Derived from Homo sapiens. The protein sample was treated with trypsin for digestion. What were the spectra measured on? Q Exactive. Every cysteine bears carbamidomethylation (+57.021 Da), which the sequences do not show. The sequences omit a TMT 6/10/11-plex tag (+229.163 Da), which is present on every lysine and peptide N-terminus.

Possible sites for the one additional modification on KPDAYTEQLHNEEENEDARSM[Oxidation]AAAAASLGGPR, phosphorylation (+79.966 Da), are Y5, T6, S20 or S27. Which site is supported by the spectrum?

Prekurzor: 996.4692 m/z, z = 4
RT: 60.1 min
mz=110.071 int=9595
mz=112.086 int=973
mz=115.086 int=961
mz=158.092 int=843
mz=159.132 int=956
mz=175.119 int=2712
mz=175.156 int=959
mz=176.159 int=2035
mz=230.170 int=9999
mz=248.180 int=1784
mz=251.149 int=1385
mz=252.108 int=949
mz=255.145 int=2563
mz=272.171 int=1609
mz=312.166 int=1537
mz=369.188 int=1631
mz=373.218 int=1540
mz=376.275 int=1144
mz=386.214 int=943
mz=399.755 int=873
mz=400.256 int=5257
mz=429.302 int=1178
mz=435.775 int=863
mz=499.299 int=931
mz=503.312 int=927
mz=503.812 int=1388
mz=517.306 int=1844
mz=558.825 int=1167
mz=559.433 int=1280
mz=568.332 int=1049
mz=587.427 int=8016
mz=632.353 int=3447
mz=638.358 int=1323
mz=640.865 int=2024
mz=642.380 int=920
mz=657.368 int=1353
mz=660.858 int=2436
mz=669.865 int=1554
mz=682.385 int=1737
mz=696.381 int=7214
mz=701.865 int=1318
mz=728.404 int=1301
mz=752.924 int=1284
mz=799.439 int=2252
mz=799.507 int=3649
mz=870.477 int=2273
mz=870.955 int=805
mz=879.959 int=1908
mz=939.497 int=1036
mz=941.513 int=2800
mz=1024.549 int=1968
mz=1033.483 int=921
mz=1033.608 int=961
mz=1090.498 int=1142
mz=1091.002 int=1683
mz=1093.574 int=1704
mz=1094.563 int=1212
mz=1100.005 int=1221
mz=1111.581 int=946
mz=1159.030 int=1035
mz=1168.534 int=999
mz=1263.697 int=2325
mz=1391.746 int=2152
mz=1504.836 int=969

Modification site S20, peptide KPDAYTEQLHNEEENEDARS[Phospho]M[Oxidation]AAAAASLGGPR. The ions y9 at 799.439, y10 at 870.477 and y11 at 941.513 fit S20 and not S27. S20, not T6, is consistent with b7^2 at 632.353, b8^2 at 696.381 and b7 at 1263.697. What is seen for b7^2 at 632.353, b8^2 at 696.381 and b7 at 1263.697 fits S20 and does not fit Y5.

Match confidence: almost certain, 98%
Peaks accounted for:
  110.071 imm(H)
  112.086 imm(R-NH3)
  158.092 y1-NH3
  175.119 y1
  230.170 intact tag
  251.149 int(LH)
  252.108 int(HN)
  255.145 y2-NH3
  272.171 y2
  312.166 y3-NH3
  369.188 y4-NH3
  386.214 y4
  400.256 b3^2
  435.775 b4^2
  499.299 y5
  517.306 b5^2
  558.825 b6-H2O^2
  559.433 a1
  587.427 b1
  632.353 b7^2
  657.368 y7
  696.381 b8^2
  728.404 y8
  752.924 b9^2
  799.439 y9
  799.507 b3
  870.477 y10
  941.513 y11
  1024.549 y12-CH4SO
  1033.608 b5
  1263.697 b7
  1391.746 b8
  1504.836 b9